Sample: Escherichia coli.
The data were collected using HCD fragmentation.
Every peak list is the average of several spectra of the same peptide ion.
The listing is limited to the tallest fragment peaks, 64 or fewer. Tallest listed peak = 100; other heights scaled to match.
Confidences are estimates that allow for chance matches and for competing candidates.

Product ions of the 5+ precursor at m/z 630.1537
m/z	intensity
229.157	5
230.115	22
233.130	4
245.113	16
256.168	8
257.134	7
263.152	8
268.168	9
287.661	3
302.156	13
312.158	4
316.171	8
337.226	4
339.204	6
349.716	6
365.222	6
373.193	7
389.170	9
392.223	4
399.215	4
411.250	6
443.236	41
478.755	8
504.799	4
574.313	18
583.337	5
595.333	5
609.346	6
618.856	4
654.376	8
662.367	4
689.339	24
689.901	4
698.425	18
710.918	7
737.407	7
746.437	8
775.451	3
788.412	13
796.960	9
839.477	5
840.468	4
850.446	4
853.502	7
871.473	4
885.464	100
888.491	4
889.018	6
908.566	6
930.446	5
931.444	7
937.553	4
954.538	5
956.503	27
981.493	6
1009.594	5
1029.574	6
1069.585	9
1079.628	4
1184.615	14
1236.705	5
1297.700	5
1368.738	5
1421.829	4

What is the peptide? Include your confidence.
1. AVMALTALAPDRIDKLVAIDIAPVDYHVR	99%

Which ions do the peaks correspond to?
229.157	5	n/a
230.115	22	n/a
233.130	4	n/a
245.113	16	n/a
256.168	8	ALA internal
257.134	7	n/a
263.152	8	n/a
268.168	9	APV internal
287.661	3	y4++
302.156	13	b3+
312.158	4	PVD internal
316.171	8	MAL internal
337.226	4	n/a
339.204	6	n/a
349.716	6	n/a
365.222	6	n/a
373.193	7	b4+
389.170	9	n/a
392.223	4	n/a
399.215	4	n/a
411.250	6	y3+
443.236	41	y7++
478.755	8	y8++
504.799	4	n/a
574.313	18	y4+
583.337	5	n/a
595.333	5	n/a
609.346	6	n/a
618.856	4	n/a
654.376	8	n/a
662.367	4	n/a
689.339	24	y5+
689.901	4	n/a
698.425	18	n/a
710.918	7	n/a
737.407	7	n/a
746.437	8	n/a
775.451	3	n/a
788.412	13	y6+
796.960	9	n/a
839.477	5	n/a
840.468	4	n/a
850.446	4	n/a
853.502	7	n/a
871.473	4	n/a
885.464	100	y7+
888.491	4	n/a
889.018	6	n/a
908.566	6	n/a
930.446	5	n/a
931.444	7	n/a
937.553	4	n/a
954.538	5	n/a
956.503	27	y8+
981.493	6	n/a
1009.594	5	n/a
1029.574	6	n/a
1069.585	9	y9+
1079.628	4	n/a
1184.615	14	y10+
1236.705	5	n/a
1297.700	5	y11+
1368.738	5	y12+
1421.829	4	n/a

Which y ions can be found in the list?
y3, y4, y5, y6, y7, y8, y9, y10, y11 and y12.

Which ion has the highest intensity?
The ion observed at m/z 885.464 is y7+. It represents the last 7 residues (PVDYHVR), charge 1+.

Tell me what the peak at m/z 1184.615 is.
The signal at m/z 1184.615 corresponds to y10+, namely the last 10 residues (DIAPVDYHVR), charge 1+.